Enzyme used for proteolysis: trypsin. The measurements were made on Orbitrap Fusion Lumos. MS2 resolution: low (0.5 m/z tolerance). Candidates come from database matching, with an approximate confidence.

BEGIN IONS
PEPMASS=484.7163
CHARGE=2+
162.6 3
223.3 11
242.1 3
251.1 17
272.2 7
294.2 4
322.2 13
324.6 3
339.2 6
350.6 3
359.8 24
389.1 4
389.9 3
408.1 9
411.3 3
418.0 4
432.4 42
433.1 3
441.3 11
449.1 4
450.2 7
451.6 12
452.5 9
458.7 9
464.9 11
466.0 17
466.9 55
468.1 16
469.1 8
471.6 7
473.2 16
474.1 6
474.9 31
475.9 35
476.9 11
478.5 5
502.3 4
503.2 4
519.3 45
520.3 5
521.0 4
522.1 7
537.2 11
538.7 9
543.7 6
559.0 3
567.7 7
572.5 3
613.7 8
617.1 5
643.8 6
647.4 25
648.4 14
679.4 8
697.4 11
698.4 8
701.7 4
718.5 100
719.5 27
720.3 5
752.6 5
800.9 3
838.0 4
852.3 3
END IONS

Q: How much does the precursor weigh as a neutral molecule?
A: Take the m/z, subtract 1.00728, multiply what remains by 2, and you get 967.418 Da.

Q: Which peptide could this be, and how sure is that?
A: SYAQSC(cam)PR (99%)

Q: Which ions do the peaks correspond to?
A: y6 718.5 | y4 519.3 | y3 432.4 | precursor-H2O 2+ 475.9 | y6 13C 719.5 | y5 647.4 | y6 2+ 359.8 | b2 251.1 | y5 13C 648.4 | b3 322.2 | y7 2+ 441.3 | b5 537.2 | a2 223.3 | b6 697.4 | b6-H2O 679.4 | y2 272.2 | b4 450.2 | y4-NH3 502.3 | a3 294.2

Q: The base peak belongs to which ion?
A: The peak at m/z 718.5 comes from y6, that is, the last 6 residues (AQSCPR), charge 1+.